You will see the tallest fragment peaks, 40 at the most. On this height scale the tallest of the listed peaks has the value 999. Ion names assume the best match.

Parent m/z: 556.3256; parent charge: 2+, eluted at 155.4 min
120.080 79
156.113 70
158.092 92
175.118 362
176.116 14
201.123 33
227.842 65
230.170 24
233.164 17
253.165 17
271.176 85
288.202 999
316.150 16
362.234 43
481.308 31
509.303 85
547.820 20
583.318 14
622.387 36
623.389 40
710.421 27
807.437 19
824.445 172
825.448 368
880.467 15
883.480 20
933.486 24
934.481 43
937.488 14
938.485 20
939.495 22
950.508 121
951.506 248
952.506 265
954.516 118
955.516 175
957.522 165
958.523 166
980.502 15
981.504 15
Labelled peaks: 175.118 = y1+ +R, 288.202 = y2+ +L, 362.234 = b1+ +[+304.2071]-G, 509.303 = b2+ +F, 622.387 = b3+ +L, 824.445 = b5+ +SD, 158.092 = y1-NH3+, 271.176 = y2-NH3+, 481.308 = a2+, 201.123 = int(LS), 316.150 = int(LSD), 120.080 = imm F
Proposed sequence: [+304.2071]-GFLSDLR 0.98
Theoretical neutral mass: 1110.6358 Da
Precursor error: +0.8 ppm
Bonds covered: 5 of 6
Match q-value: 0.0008
From protein: NIF3-like protein 1 (NIF3L1, Q9GZT8)
Taxon: Homo sapiens
Measured neutral mass: 1110.637 Da

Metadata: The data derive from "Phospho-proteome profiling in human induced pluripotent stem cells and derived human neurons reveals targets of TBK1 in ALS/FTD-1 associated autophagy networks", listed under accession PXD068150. Organism: Homo sapiens. Recorded for this sample: method: TMTpro 18-plex, Orbitrap HCD MS2. Digestion protease: trypsin. The spectra were recorded with HCD fragmentation.